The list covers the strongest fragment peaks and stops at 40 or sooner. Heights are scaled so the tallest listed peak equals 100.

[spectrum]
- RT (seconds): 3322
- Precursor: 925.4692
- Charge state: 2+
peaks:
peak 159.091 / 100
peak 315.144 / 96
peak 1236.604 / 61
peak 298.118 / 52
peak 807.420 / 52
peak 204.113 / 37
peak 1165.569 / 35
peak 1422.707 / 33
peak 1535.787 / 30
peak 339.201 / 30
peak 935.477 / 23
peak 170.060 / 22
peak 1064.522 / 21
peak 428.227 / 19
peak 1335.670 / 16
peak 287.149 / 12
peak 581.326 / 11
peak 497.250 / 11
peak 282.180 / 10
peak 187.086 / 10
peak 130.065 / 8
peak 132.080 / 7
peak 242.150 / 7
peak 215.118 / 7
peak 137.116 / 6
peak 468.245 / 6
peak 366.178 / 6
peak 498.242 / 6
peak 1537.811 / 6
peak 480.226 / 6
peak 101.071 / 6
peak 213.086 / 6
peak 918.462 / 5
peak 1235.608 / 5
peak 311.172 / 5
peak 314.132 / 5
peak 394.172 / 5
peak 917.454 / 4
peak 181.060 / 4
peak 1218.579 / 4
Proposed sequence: WQLSVATEQPELEGPR[Label:13C(6)15N(4)]
Confidence: 99%
Formula: C75[13C]6H126N18[15N]4O27; Precursor mass error: -0.4 ppm; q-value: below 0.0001; From protein: Nucleolar RNA helicase 2 (DDX21, Q9NR30); Stretches of unproven order: W1-Q2, P10-E11, P15-R16
Annotation: Imm-W (159.091); b(2) (315.144); y(11) (1236.604); b(2)-NH3 (298.118); y(7) (807.420); y(10) (1165.569); y(13) (1422.707); y(14) (1535.787); y(3) (339.201); y(8) (935.477); y(9) (1064.522); b(3) (428.227); y(12) (1335.670); a(2) (287.149); y(5) (581.326); b(4)-H2O (497.250); y(2) (282.180); int QL (242.150); y(4) (468.245); Imm-Q (101.071)

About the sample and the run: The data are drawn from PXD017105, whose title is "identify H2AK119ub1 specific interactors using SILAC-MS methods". Taxonomy: Homo sapiens. Experimental condition: strain: HEK293T; material: nuclear extract pull-down; extract: mononucleosome pull-down, in-gel digest; bait: H2AK119ub1 mononucleosome and unmodified H2A mononucleosome mixed. Enzyme: trypsin. Acquired on Q Exactive with HCD.